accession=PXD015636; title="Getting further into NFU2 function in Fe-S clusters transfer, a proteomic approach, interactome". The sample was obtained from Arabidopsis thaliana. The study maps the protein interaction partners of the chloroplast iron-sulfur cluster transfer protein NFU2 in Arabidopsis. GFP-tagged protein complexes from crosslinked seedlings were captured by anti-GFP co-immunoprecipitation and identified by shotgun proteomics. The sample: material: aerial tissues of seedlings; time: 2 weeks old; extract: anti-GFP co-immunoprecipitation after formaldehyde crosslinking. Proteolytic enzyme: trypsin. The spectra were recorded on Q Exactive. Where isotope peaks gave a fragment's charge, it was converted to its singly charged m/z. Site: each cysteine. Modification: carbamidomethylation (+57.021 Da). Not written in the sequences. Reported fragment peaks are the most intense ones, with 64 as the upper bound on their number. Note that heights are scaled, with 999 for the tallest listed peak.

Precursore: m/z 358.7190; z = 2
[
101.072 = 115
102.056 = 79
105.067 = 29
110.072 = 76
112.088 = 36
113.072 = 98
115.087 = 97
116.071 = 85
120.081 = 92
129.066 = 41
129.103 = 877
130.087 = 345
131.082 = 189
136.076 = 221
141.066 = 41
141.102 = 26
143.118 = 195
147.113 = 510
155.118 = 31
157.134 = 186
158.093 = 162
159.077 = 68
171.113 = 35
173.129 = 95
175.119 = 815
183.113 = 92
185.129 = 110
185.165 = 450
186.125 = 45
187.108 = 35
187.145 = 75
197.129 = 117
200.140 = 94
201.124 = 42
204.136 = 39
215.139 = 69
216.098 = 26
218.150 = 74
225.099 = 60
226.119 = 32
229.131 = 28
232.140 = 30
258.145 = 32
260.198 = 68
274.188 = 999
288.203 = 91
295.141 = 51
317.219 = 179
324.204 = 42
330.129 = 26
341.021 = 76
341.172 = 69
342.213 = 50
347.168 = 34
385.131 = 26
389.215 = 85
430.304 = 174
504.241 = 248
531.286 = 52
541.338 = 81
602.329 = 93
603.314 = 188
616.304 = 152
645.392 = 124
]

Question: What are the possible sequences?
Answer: ASQLGLK
Estimated probability: 95%
Competing matches: -

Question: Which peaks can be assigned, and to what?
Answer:
101.072  immonium Q
129.103  y1-18
130.087  y1-17
131.082  a2
141.066  b2-18
147.113  y1
159.077  b2
260.198  y2
317.219  y3
430.304  y4
541.338  y5-17
645.392  y6

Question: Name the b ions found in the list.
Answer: b2.

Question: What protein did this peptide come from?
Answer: Dihydrolipoyl dehydrogenase 1, mitochondrial (LPD1, Q9M5K3), residues 62 to 68; number of other genes with the same peptide: 1.

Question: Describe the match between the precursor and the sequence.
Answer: The m/z should be 358.7187 in theory, so the error is +0.8 ppm.